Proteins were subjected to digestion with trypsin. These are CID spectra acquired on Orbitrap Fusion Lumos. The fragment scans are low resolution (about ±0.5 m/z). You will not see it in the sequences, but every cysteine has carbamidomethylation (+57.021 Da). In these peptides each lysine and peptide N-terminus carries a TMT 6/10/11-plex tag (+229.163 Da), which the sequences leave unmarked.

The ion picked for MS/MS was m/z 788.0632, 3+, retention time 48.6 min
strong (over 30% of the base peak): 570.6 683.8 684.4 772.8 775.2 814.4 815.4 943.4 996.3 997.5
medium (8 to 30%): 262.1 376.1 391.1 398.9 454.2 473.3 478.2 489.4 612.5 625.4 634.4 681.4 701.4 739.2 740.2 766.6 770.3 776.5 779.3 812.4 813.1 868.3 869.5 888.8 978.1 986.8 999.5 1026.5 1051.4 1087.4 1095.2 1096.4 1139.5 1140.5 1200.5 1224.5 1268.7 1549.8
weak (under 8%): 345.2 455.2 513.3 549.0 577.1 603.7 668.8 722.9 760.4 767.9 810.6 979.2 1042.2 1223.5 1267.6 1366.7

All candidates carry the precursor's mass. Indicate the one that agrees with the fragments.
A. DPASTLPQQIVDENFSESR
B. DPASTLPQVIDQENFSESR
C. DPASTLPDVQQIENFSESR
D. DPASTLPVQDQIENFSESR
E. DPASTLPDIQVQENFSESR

Option: E; peptide: DPASTLPDIQVQENFSESR.

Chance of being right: 99%
Peak annotations: 262.1 -> y2; 345.2 -> b1; 391.1 -> y3; 478.2 -> y4; 513.3 -> b3; 570.6 -> b9++; 612.5 -> y10++; 625.4 -> b10-H2O++ or y5; 634.4 -> b10++; 668.8 -> y11++; 683.8 -> b11++; 701.4 -> b5; 739.2 -> y6; 740.2 -> y6 isotope; 775.2 -> y13++; 812.4 -> b13++; 814.4 -> b6; 815.4 -> b6 isotope; 868.3 -> y7; 943.4 -> b15++; 986.8 -> b16++; 996.3 -> y8; 997.5 -> y8 isotope; 1026.5 -> b8; 1042.2 -> b17-H2O++; 1051.4 -> b17++; 1139.5 -> b9; 1223.5 -> y10; 1267.6 -> b10; 1366.7 -> b11